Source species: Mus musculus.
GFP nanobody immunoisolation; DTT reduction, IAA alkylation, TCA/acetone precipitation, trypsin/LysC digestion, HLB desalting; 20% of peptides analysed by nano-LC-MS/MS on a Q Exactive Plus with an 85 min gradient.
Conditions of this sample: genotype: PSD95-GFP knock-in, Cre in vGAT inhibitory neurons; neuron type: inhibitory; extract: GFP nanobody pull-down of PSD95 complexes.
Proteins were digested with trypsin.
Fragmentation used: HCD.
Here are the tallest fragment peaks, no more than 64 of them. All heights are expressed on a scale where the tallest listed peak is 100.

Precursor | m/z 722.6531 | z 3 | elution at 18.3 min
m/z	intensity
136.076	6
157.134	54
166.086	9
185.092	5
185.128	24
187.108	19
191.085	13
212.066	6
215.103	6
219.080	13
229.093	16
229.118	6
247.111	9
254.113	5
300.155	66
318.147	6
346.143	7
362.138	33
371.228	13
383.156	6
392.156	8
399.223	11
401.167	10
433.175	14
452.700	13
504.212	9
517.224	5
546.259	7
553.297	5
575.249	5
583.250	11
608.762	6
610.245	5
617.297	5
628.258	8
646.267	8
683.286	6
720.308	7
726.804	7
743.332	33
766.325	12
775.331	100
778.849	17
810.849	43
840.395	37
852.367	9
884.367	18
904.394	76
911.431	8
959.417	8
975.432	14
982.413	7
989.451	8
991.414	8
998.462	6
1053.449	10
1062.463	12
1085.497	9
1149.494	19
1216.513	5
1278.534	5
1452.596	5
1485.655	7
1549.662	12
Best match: AIDVM(ox)APSSESSAPSHSM(ox)SSR
Certainty: near certain
PTMs: oxidation on M5 and oxidation on M18; Elemental formula: C85H140N26O36S2; Calculated monoisotopic mass: 2164.9365 Da; Mass error: +0.4 ppm; Matched intensity: 87%; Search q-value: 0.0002; Neutral mass: 2164.937 Da; Order not fixed by the main ion series: A1-I2, P14-S15, S17-R21
Labelled peaks: 157.134 = a2, 185.092 = internal PS, 185.128 = b2, 187.108 = internal DV-CO, 191.085 = internal M(ox)A-CO, 215.103 = internal DV, 219.080 = internal M(ox)A, 229.118 = internal ID, 247.111 = internal VM(ox), 300.155 = b3, 318.147 = internal VM(ox)A, 362.138 = internal DVM(ox), 371.228 = a4, 399.223 = b4, 401.167 = internal PSSE, 433.175 = internal DVM(ox)A, 452.700 = y8(2+), 546.259 = b5, 553.297 = b6-CH4SO, 575.249 = y11(2+), 583.250 = y5, 617.297 = b6, 683.286 = y13(2+), 720.308 = y6, 726.804 = y14(2+), 743.332 = y15-CH4SO(2+), 766.325 = y15-H2O(2+), 775.331 = y15(2+), 778.849 = y16-CH4SO(2+), 810.849 = y16(2+), 840.395 = y8-CH4SO, 852.367 = y17-CH4SO(2+), 884.367 = y17(2+), 904.394 = y8, 911.431 = y9-CH4SO, 959.417 = y19-CH4SO(2+), 975.432 = y9, 982.413 = y19-H2O(2+), 991.414 = y19(2+), 998.462 = y10-CH4SO, 1062.463 = y10, 1085.497 = y11-CH4SO, 1149.494 = y11, 1278.534 = y12, 1452.596 = y14, 1485.655 = y15-CH4SO, 1549.662 = y15